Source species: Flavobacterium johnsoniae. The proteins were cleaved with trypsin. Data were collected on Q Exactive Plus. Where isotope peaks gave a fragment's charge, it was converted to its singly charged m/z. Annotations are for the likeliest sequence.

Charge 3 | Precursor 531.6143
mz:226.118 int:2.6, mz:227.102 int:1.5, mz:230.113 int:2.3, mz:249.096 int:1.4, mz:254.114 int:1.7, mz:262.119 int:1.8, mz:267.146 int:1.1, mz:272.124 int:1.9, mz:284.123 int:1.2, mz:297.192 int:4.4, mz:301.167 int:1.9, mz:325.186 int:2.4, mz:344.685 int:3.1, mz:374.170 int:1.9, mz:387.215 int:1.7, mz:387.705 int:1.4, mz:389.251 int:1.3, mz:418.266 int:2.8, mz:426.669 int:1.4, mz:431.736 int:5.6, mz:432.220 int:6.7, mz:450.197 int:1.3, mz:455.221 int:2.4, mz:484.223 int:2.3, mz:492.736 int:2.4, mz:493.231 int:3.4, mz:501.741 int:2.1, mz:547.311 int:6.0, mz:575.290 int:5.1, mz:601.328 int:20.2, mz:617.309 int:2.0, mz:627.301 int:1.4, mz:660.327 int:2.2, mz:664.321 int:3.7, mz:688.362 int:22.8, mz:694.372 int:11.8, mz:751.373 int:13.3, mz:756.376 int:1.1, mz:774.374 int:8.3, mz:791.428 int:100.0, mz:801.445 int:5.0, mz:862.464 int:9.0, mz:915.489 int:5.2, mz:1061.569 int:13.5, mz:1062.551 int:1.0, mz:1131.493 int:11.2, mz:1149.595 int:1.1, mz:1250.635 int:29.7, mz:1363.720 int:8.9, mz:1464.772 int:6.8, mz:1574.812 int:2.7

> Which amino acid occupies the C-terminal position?
K, lysine.

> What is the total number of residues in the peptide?
A total of 15 residues.

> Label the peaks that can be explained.
389.25 (y3 +NKK), 601.33 (y5 +PD), 301.17 (y5++), 688.36 (y6 +S), 344.69 (y6++), 801.45 (y7 +I), 915.49 (y8 +N), 1062.55 (y9 +F), 1149.60 (y10 +S), 1250.64 (y11 +T), 1363.72 (y12 +I), 1464.77 (y13 +T), 230.11 (b3 +GAT), 617.31 (y11-NH3++), 325.19 (b4-H2O), 774.37 (b8-H2O), 450.20 (internal TSFN), 455.22 (internal PDNK)

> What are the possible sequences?
GATITSFNISPDNKK
Estimated confidence: 99%

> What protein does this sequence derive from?
prolyl oligopeptidase (SAMN05444388_102614, A0A1M5JMP6), residues 141 to 155.